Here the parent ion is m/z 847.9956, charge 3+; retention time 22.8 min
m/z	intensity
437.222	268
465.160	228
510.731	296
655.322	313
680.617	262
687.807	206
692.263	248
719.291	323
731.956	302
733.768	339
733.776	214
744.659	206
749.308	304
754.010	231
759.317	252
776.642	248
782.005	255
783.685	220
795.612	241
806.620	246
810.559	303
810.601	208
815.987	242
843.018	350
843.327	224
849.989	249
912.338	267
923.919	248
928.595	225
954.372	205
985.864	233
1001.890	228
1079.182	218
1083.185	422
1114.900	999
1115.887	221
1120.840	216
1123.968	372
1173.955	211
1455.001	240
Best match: AELEEM[+15.9949]EEVHPS[+79.9663]DEEEEDATK (40%) or AELEEM[+15.9949]EEVHPSDEEEEDAT[+79.9663]K (20%)
The fragments leave the site open.
Annotated peaks for the first candidate:
437.222	268	?
465.160	228	?
510.731	296	?
655.322	313	?
680.617	262	?
687.807	206	?
692.263	248	?
719.291	323	b6
731.956	302	?
733.768	339	y12^2
733.776	214	?
744.659	206	?
749.308	304	?
754.010	231	?
759.317	252	?
776.642	248	?
782.005	255	?
783.685	220	?
795.612	241	?
806.620	246	?
810.559	303	?
810.601	208	?
815.987	242	?
843.018	350	?
843.327	224	?
849.989	249	?
912.338	267	y15^2
923.919	248	?
928.595	225	?
954.372	205	?
985.864	233	y16^2
1001.890	228	?
1079.182	218	?
1083.185	422	?
1114.900	999	y18^2
1115.887	221	?
1120.840	216	?
1123.968	372	?
1173.955	211	?
1455.001	240	?

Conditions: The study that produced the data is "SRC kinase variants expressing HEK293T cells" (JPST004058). The analysed material came from Homo sapiens. Experimental condition: strain: HEK293T; material: cell lysate; extract: TiO2 phosphopeptide enrichment; genotype: GFP only (control). Cleaved with trypsin.